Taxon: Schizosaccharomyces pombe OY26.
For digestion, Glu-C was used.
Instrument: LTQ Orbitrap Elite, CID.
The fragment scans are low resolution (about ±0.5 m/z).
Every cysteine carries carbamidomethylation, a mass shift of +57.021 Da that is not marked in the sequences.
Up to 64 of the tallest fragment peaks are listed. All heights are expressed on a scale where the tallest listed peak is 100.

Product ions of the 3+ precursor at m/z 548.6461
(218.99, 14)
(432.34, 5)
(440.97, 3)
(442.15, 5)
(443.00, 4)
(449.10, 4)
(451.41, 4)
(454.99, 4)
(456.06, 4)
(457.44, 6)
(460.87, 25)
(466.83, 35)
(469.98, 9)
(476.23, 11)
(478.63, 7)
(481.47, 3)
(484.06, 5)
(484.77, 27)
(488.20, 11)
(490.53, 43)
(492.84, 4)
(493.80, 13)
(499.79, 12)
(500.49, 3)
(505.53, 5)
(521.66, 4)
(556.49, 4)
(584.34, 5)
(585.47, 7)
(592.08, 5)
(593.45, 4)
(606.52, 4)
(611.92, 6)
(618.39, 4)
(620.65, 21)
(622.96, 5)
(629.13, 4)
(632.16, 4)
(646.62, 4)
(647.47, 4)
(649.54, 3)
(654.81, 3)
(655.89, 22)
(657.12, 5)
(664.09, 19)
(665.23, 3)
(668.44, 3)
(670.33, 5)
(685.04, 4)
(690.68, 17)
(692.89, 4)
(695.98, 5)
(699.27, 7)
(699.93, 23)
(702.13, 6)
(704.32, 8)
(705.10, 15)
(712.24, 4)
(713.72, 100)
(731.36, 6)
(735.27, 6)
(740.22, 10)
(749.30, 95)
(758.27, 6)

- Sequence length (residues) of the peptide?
  Length: 15 residues.

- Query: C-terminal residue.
  The residue is glutamate (E).

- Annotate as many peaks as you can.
  218.99: y2, 476.23: y5, 499.79: b8++ or b14+++, 584.34: b4, 620.65: b11++, 664.09: b12++, 713.72: b13++, 740.22: b14-H2O++, 749.30: b14++

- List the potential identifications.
  IRKWATNKLGASVAE
Confidence: confident, 99%

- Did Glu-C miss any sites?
  Zero missed sites.